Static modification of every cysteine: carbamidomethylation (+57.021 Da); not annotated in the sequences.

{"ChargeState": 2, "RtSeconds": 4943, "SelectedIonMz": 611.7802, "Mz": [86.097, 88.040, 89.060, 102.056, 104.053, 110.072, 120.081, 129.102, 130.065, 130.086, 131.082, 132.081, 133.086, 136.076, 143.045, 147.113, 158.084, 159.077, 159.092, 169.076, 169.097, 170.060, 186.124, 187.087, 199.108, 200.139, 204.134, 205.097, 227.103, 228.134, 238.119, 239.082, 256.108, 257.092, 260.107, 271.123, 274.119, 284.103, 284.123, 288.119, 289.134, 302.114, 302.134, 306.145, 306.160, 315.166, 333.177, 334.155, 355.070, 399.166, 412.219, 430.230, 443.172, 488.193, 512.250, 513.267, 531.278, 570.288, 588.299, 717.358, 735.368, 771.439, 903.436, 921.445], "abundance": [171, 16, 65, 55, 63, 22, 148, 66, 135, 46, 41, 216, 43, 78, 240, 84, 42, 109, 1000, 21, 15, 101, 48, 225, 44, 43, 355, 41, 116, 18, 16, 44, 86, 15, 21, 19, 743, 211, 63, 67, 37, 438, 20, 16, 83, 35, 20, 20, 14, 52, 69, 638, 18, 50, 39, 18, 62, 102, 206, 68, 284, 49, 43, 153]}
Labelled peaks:
* 147.113 = y1
* 204.134 = y2
* 333.177 = y3
* 430.230 = y4
* 531.278 = y5
* 588.299 = y6
* 735.368 = y7
* 921.445 = y8
* 302.114 = b2
* 488.193 = b3
* 129.102 = y1-H2O
* 130.086 = y1-NH3
* 186.124 = y2-H2O
* 315.166 = y3-H2O
* 412.219 = y4-H2O
* 513.267 = y5-H2O
* 570.288 = y6-H2O
* 717.358 = y7-H2O
* 903.436 = y8-H2O
* 284.103 = b2-H2O
* 88.040 = a1
* 274.119 = a2
* 131.082 = internal GT-CO
* 159.077 = internal GT
* 199.108 = internal TP
* 205.097 = internal FG
* 227.103 = internal PE
* 284.123 = internal PEG
* 306.145 = internal FGT
* 306.160 = internal WF-CO
* 334.155 = internal WF
* 102.056 = E immonium
* 120.081 = F immonium
* 159.092 = W immonium
Top candidate: DWWFGTPEGK (99%)
Calculated mass: 1221.5455 Da
Bonds covered: 8 of 9
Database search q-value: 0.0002

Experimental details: For digestion, trypsin was used. Acquired on Q Exactive.